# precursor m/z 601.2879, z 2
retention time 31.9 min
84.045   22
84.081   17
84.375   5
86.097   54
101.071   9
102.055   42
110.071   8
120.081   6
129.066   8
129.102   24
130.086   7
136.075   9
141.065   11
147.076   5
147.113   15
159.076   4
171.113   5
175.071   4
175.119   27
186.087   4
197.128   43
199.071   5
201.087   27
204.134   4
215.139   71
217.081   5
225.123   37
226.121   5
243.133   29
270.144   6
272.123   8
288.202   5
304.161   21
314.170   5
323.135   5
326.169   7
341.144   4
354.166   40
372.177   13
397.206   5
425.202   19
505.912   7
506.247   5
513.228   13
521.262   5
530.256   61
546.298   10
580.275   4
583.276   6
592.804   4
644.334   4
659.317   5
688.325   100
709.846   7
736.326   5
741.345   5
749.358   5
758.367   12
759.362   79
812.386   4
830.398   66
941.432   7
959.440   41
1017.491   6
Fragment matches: 175.119 -> y_1 +R, 304.161 -> y_2 +E, 530.256 -> y_4 +PE, 688.325 -> y_6 +SA, 759.362 -> y_7 +A, 830.398 -> y_8 +A, 959.440 -> y_9 +E, 243.133 -> b_2 +EL, 372.177 -> b_3 +E, 513.228 -> y_4-NH3, 741.345 -> y_7-H2O, 812.386 -> y_8-H2O, 941.432 -> y_9-H2O, 225.123 -> b_2-H2O, 354.166 -> b_3-H2O, 425.202 -> b_4-H2O, 583.276 -> b_6-H2O, 102.055 -> a_1, 215.139 -> a_2, 141.065 -> int(AS-H2O), 159.076 -> int(AS), 201.087 -> int(EA), 272.123 -> int(EAA), 314.170 -> int(LEA), 84.045 -> immonium E-H2O, 86.097 -> immonium L/I
Possible peptides:
  ELEAASAPEER [99%]
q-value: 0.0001
Protein's organism: Mus musculus
Observed mass: 1200.561 Da
Order not fixed by the main ion series: E1-L2, S6-A7, P8-E9

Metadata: Organism of origin: Mus musculus. Sample conditions: material: whole brain; genotype: microglia-specific Grb2 knockout (Cx3cr1-Cre Grb2 fl/fl); health: hydrocephalus. Enzymatic digestion was performed using trypsin. Instrument: Q Exactive Plus; fragmentation: HCD.